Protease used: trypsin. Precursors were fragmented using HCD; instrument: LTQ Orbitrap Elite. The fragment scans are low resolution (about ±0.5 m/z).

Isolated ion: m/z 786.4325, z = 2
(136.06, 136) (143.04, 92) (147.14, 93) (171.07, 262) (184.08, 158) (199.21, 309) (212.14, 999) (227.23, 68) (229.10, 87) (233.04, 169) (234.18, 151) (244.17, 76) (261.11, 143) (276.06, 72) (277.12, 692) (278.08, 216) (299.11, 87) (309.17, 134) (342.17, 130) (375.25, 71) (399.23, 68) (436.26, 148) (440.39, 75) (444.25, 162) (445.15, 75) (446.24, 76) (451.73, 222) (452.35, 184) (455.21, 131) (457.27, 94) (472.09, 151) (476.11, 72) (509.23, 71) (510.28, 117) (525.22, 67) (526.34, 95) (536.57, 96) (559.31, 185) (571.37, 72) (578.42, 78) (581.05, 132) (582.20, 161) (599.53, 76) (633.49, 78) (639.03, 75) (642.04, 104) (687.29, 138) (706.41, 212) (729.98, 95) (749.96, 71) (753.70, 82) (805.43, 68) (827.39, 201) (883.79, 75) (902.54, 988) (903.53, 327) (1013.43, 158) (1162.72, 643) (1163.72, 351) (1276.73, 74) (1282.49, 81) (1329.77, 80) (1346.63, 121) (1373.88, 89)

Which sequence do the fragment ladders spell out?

Neutral precursor mass: 1570.850 Da, from m/z 786.4325 at charge 2+.

The y ladder begins at 19.018 (water plus a proton) and is read from the C-terminus:
y1 147.14: +128.12 = K/Q
y? 446.24: +299.10 = a mass that would fit L/I + W
y? 559.31: +113.07 = L/I
y? 706.41: +147.10 = F
y? 805.43: +99.02 = V
y? 902.54: +97.11 = P
y? 1162.72: +260.18 = a mass that would fit E + M, or F + L/I, or L/I + M(+15.99), or P + Y
y? 1276.73: +114.01 = N
y? 1373.88: +97.15 = P
Gap from the last y ion to MH+: 197.98 = a mass that would fit P + T, or V + V

The b ladder begins at 1.007 (a proton) and is read from the N-terminus:
b2 199.21: +198.20 = a mass that would fit P + T, or V + V
b? 1013.43: +814.22 = residues left unassigned

These steps get as far as <gap 198.20>PN<gap 260.18>PVFL<gap 299.10>(K/Q), leaving the gaps open. Read L as L or I.

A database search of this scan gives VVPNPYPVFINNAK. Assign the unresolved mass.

The gap of 198.20 is VV, calculated 198.137.
The gap of 260.18 is PY, calculated 260.116.
The gap of 299.10 is NNA, calculated 299.123.
Total: 1570.851 Da calculated, 1570.850 Da from the precursor.

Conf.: secure
Peak annotations:
147.14	y1
446.24	y4
559.31	y5
706.41	y6
805.43	y7
902.54	y8
451.73	y8(2+)
1162.72	y10
1276.73	y11
639.03	y11(2+)
1373.88	y12
687.29	y12(2+)
199.21	b2
1013.43	b9
171.07	a2
136.06	Y immonium
903.53	y8 13C
1163.72	y10 13C